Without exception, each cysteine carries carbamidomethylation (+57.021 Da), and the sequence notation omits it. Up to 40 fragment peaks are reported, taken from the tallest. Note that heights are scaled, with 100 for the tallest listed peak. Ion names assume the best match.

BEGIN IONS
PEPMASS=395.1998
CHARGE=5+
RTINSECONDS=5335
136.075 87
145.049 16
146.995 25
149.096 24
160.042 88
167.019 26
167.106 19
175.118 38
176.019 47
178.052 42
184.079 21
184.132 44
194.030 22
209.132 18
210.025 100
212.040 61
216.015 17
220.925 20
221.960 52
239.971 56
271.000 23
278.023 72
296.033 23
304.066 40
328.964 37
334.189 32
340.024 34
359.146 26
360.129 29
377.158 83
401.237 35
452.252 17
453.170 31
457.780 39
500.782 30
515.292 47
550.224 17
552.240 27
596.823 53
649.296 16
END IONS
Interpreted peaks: 175.118 y1; 209.132 y3^2+; 401.237 y6^2+; 457.780 y7^2+; 515.292 y8^2+; 596.823 y9^2+; 552.240 b5; 649.296 b6; 453.170 internal AHED; 136.075 imm. Y
Suggested sequence: VAHEDPMYDIIRDNKR
Match probability: 99%
Modified residues: none
Elemental formula: C84H134N26O27S
Calculated monoisotopic mass: 1970.9632 Da
Intensity explained: 26%
Protein: Retinitis pigmentosa 9 protein (RP9, Q8TA86)
Protein positions: 135-150
Taxon: Homo sapiens
Neutral mass: 1970.963 Da

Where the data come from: Organisms in this study: Homo sapiens and Mus musculus. Protein cleavage by trypsin. The data come from Q Exactive.